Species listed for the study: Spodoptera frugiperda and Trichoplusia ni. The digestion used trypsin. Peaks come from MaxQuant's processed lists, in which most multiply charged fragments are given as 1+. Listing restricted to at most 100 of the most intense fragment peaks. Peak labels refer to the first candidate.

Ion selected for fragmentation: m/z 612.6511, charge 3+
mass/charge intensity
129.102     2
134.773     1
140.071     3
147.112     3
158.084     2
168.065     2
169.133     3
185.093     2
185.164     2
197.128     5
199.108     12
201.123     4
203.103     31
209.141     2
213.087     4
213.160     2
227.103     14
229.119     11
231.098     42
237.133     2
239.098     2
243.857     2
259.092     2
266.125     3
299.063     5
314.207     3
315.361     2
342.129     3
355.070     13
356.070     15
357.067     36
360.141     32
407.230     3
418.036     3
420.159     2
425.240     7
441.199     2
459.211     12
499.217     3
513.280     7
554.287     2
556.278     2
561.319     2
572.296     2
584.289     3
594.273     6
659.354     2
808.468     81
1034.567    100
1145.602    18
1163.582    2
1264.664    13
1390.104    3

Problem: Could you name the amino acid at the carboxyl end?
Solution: Lysine, symbol K.

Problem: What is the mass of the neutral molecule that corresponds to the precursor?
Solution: Evaluating 3 × (m/z − 1.00728) gives 1834.931 Da.

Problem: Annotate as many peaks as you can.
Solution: {"y1": 147.112, "y4": 513.280, "y7": 808.468, "y9": 1034.567, "y11": 1264.664, "b2": 231.098, "b3": 360.141, "b4": 459.211, "b5": 572.296, "y1-H2O": 129.102, "y10-H2O": 1145.602, "b2-H2O": 213.087, "b3-H2O": 342.129, "b4-H2O": 441.199, "b5-H2O": 554.287, "a2": 203.103, "int. PV-CO": 169.133, "int. VI-CO": 185.164, "int. PV": 197.128, "int. EP-CO": 199.108, "int. EV-CO": 201.123, "int. VI": 213.160, "int. EP": 227.103, "int. EV": 229.119, "int. EE": 259.092, "int. HQ": 266.125, "int. VIT": 314.207, "int. EPVV": 425.240, "int. PVVHQ": 561.319, "int. PEPVVH": 659.354}

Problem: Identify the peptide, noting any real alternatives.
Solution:
#1 TEEVITEPEPVVHQTK (confident, 99%)